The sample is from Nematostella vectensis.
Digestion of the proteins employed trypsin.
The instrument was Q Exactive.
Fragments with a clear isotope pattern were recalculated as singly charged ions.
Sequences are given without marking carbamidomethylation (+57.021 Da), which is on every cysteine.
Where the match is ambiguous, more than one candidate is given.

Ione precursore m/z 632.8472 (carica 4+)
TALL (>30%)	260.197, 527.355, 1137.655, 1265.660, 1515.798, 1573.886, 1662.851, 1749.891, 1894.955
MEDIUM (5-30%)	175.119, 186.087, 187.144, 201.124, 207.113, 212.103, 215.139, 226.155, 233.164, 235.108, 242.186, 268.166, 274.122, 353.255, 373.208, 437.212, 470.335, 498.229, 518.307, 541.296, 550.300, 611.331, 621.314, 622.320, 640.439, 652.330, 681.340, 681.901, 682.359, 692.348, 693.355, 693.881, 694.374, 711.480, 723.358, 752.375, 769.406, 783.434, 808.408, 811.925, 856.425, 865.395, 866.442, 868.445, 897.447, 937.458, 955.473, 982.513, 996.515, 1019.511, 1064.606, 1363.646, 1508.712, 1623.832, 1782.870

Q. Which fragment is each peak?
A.
260.197 y2+ +LK
187.144 y3++ +L
470.335 y4+ +P
527.355 y5+ +G
640.439 y6+ +I
711.480 y7+ +A
1137.655 y11+
681.901 y13++ +PK
1573.886 y15+ +PN
611.331 b5+
682.359 b6+ +A
868.445 b7+ +W
955.473 b8+ +S
242.186 y2-H2O+
937.458 b8-H2O+
268.166 int(IGP)
652.330 int(PKPAEE)

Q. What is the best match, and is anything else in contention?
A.
1. FVNHLAWSPNPKPAEEAIGPLLK 0.99